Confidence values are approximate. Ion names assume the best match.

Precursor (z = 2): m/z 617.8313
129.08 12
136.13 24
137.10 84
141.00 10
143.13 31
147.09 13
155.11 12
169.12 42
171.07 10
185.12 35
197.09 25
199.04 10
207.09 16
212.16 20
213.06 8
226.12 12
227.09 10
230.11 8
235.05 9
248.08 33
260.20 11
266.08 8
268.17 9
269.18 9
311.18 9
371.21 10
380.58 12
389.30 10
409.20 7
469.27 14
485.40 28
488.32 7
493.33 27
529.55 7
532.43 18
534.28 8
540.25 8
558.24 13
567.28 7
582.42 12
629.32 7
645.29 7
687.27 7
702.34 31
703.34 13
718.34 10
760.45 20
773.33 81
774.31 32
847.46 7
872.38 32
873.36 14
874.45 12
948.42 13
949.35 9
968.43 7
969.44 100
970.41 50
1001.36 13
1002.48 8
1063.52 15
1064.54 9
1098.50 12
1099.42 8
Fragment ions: 185.12 y1 | 558.24 y4 | 645.29 y5 | 702.34 y6 | 773.33 y7 | 872.38 y8 | 969.44 y9 | 485.40 y9++ | 1098.50 y10 | 266.08 b2 | 540.25 y4-H2O | 248.08 b2-H2O | 703.34 y6 isotope | 873.36 y8 isotope | 970.41 y9 isotope | 1099.42 y10 isotope
ID: K[+8.0142]EPVAGSPFER[+10.0083] (0.99)
Modifications: a heavy SILAC label on K1 and a heavy SILAC label on R11 | Formula: C42[13C]12H85N9[15N]6O17 | Explained intensity: 40% | Bonds covered: 8 of 10 | Protein match: Hypermethylated in cancer 2 protein (HIC2, Q96JB3) | Protein positions: 342-352 | Protein's organism: Homo sapiens | Neutral mass: 1233.648 Da

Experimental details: Source organism: Homo sapiens. Instrument | Orbitrap Fusion. Fragment m/z values are accurate only to about 0.5.